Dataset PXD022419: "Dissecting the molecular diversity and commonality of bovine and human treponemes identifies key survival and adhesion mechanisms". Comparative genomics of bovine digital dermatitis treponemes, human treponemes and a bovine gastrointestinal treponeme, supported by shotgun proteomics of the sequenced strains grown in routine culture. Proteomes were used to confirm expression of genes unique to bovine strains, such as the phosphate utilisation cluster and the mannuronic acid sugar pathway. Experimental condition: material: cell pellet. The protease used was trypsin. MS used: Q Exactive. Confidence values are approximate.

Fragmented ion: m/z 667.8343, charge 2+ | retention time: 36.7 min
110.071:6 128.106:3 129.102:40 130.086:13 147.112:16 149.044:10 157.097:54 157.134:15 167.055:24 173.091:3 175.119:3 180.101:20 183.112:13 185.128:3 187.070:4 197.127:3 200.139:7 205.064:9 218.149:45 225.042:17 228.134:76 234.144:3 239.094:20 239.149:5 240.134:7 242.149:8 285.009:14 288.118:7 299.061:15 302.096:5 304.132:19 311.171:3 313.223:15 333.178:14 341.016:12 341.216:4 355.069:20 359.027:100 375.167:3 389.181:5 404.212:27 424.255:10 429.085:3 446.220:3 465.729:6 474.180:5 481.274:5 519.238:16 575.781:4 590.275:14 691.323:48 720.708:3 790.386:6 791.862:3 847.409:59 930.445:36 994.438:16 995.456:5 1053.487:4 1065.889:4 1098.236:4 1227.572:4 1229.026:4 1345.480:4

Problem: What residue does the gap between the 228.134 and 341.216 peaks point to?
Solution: The spacing of 113.082 matches leucine or isoleucine (L/I), whose residue mass is 113.084.

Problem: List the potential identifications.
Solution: VGAIM[+15.9949]GVTADADAK
Chance of being right: 99%

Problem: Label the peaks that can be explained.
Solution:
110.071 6 n/a
128.106 3 n/a
129.102 40 a(2)+
130.086 13 y(1)-NH3+
147.112 16 y(1)+
149.044 10 n/a
157.097 54 b(2)+
157.134 15 AI-CO internal
167.055 24 n/a
173.091 3 TA internal
175.119 3 n/a
180.101 20 n/a
183.112 13 n/a
185.128 3 AI internal
187.070 4 AD internal
197.127 3 n/a
200.139 7 a(3)+
205.064 9 M[+15.9949]G internal
218.149 45 y(2)+
225.042 17 n/a
228.134 76 b(3)+
234.144 3 n/a
239.094 20 n/a
239.149 5 n/a
240.134 7 n/a
242.149 8 GAI internal
285.009 14 n/a
288.118 7 TAD internal
299.061 15 n/a
302.096 5 DAD internal
304.132 19 M[+15.9949]GV internal
311.171 3 n/a
313.223 15 a(4)+
333.178 14 y(3)+
341.016 12 n/a
341.216 4 b(4)+
355.069 20 n/a
359.027 100 n/a
375.167 3 n/a
389.181 5 GAIM[+15.9949] internal
404.212 27 y(4)+
424.255 10 b(5)-CH4SO+
429.085 3 n/a
446.220 3 n/a
465.729 6 n/a
474.180 5 n/a
481.274 5 b(6)-CH4SO+
519.238 16 y(5)+
575.781 4 n/a
590.275 14 y(6)+
691.323 48 y(7)+
720.708 3 n/a
790.386 6 y(8)+
791.862 3 n/a
847.409 59 y(9)+
930.445 36 y(10)-CH4SO+
994.438 16 y(10)+
995.456 5 n/a
1053.487 4 n/a
1065.889 4 n/a
1098.236 4 n/a
1227.572 4 n/a
1229.026 4 n/a
1345.480 4 n/a

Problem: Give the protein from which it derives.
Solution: Ion-translocating oxidoreductase complex subunit B (rnfB, A0AA87NND4, Treponema medium), residues 85 to 98.

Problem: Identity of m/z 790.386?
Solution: m/z 790.386 is identified as y(8)+, representing the last 8 residues (VTADADAK), charge 1+.

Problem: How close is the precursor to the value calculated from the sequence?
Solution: The m/z calculates to 667.8347, so the error is -0.5 ppm.

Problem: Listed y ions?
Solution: y1, y2, y3, y4, y5, y6, y7, y8, y9 and y10.